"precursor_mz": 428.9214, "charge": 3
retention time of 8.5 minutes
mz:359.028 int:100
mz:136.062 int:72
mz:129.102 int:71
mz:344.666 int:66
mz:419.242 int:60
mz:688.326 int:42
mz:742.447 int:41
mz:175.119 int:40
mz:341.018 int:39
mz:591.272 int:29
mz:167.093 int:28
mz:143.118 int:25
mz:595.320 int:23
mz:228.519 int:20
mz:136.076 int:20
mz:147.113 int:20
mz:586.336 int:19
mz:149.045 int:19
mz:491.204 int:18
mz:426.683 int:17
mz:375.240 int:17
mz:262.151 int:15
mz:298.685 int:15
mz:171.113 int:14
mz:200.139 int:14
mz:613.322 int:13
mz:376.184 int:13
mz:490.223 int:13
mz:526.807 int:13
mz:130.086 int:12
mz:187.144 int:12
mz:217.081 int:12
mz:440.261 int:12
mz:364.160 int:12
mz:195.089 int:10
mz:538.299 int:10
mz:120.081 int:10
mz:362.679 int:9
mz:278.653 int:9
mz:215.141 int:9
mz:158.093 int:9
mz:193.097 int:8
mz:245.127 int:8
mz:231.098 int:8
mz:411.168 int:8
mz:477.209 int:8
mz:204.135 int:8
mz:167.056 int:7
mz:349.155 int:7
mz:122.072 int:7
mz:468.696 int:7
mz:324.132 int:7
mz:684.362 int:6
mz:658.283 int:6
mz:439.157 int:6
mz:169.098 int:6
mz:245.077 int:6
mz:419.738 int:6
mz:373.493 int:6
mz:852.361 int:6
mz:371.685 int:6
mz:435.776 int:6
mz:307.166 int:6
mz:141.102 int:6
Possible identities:
1. LTEAKPVDK[Carbamidomethyl]VK (speculative)
2. LTEAKPVD[Carbamidomethyl]KVK (speculative)
Fragment matches (best match):
147.113 y1
742.447 y6
435.776 y7(2+)
586.336 y10(2+)
215.141 b2
129.102 y1-H2O
130.086 y1-NH3
526.807 y9-H2O(2+)
187.144 a2

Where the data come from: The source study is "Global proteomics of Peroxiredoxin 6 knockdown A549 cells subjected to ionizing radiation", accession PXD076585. Sample: Homo sapiens. Experimental condition: strain: A549; material: cells. The protease used was trypsin. For these measurements the instrument was Orbitrap Exploris 480 and fragmentation was done by HCD.